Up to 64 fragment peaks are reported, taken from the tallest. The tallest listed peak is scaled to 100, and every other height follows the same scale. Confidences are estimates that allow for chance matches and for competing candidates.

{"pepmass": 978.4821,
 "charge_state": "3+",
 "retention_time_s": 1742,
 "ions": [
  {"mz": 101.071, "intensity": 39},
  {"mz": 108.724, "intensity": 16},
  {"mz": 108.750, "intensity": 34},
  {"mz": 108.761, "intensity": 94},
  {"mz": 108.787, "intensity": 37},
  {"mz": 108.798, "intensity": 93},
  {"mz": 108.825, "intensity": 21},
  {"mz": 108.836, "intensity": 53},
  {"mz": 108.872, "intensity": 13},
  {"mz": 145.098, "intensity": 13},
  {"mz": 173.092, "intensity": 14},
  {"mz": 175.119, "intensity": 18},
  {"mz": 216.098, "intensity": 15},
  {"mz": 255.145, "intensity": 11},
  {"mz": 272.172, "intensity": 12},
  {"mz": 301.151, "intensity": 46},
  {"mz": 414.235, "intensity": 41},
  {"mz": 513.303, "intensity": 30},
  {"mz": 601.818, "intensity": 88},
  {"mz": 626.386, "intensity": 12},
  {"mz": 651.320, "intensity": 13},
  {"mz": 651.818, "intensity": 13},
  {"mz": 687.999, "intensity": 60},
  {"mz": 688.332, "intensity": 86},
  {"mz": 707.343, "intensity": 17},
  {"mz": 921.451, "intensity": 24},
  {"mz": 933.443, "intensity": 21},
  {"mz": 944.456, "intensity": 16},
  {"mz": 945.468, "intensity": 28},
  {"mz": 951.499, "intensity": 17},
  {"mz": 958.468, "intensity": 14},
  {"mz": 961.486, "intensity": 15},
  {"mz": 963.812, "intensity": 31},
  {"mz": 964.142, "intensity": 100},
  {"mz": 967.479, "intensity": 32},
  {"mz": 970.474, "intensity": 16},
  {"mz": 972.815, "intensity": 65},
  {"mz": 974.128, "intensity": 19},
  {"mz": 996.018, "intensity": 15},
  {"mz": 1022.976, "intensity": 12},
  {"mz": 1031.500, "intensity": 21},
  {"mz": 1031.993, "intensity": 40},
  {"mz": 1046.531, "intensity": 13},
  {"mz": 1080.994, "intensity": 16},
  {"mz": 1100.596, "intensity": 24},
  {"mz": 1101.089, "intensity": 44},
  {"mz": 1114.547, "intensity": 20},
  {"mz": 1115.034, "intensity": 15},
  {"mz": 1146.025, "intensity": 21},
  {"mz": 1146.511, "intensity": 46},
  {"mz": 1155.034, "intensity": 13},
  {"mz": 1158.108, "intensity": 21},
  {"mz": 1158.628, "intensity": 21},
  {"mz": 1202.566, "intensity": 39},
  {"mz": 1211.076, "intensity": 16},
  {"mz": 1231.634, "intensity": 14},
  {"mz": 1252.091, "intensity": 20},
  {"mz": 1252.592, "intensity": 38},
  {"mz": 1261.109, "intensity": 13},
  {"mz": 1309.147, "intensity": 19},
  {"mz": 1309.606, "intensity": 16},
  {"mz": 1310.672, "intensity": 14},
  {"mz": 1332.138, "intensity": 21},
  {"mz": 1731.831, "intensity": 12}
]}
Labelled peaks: 175.119 [y1]; 272.172 [y2]; 707.343 [y6]; 933.443 [y8]; 1046.531 [y9]; 601.818 [y10++]; 1031.500 [y18++]; 1211.076 [y21++]; 173.092 [b2]; 301.151 [b3]; 414.235 [b4]; 513.303 [b5]; 626.386 [b6]; 944.456 [b17++]; 255.145 [y2-NH3]; 1022.976 [y18-NH3++]; 1202.566 [y21-NH3++]; 1252.091 [y22-NH3++]; 145.098 [a2]; 101.071 [immonium Q]; 1031.993 [y18++ isotope]; 1252.592 [y22-NH3++ isotope]
Top hit: TAQLVIMDESACRTPDRLPEYTGNPR
Probability: 90%
Modified residues: none
Explained intensity: 31%
Cleavages seen: 12 of 25
Species: Akkermansia muciniphila
Neutral mass: 2932.424 Da

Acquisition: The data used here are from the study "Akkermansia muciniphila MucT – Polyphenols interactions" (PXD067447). Sample from Akkermansia muciniphila ATCC BAA-835. The digesting enzyme was trypsin. Fragment spectra were generated by HCD and measured on Orbitrap Exploris 480.